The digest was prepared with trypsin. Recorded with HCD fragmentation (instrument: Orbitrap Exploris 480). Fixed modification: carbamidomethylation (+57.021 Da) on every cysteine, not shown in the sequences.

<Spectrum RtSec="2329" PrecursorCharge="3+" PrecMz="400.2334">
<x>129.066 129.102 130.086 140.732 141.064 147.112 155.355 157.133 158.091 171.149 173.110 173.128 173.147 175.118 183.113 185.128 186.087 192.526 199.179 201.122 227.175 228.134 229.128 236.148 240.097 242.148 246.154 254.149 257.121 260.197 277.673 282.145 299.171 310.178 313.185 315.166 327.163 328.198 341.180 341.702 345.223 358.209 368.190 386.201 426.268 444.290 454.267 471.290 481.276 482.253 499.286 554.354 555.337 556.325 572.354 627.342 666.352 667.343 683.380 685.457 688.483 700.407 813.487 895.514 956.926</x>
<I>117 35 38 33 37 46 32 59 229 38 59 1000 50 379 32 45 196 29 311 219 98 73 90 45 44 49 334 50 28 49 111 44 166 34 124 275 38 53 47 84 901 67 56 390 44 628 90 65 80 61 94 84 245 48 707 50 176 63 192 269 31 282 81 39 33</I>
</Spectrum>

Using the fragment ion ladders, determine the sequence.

Taking the precursor at m/z 400.2334 with its charge of 3+, we get a neutral mass of 1197.678 Da.

Stepping through the y ions from the C-terminus, beginning from water plus a proton (19.018):
y1 175.118: +156.100 = R
y2 246.154: +71.036 = A
y3 345.223: +99.069 = V
y4 444.290: +99.067 = V
y5 572.354: +128.064 = Q
y6 700.407: +128.053 = Q
y7 813.487: +113.080 = L/I
From the end of the y ladder to the whole peptide (MH+): 385.20 = a gap of unknown composition

b series read N-terminus first; origin at a proton (1.007):
b2 201.122: +200.115 = a gap that could be L/I + S, or T + V
b3 315.166: +114.044 = N
b4 386.201: +71.035 = A
b5 499.286: +113.085 = L/I
b6 627.342: +128.056 = Q

So far the sequence reads {200.115}NALQQVVAR, with masses in place of the unread parts. L = Leu or Ile.

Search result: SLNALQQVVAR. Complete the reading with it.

Gap 200.115 -> SL (200.116)
Its calculated mass is 1197.683 Da, and the precursor gives 1197.678.

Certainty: 99%
Fragment ions: 157.133 [internal AL-CO]; 158.091 [y1-NH3]; 173.128 [a2]; 175.118 [y1]; 183.113 [b2-H2O]; 185.128 [internal AL]; 186.087 [internal NA]; 201.122 [b2]; 228.134 [internal LN]; 229.128 [y2-NH3]; 242.148 [internal LQ]; 246.154 [y2]; 257.121 [internal QQ]; 299.171 [internal LNA]; 313.185 [internal ALQ]; 315.166 [b3]; 328.198 [y3-NH3]; 345.223 [y3]; 358.209 [a4]; 368.190 [b4-H2O]; 386.201 [b4]; 444.290 [y4]; 471.290 [a5]; 481.276 [b5-H2O]; 482.253 [b5-NH3]; 499.286 [b5]; 556.325 [y10^2+]; 572.354 [y5]; 627.342 [b6]; 683.380 [y6-NH3]; 700.407 [y6]; 813.487 [y7]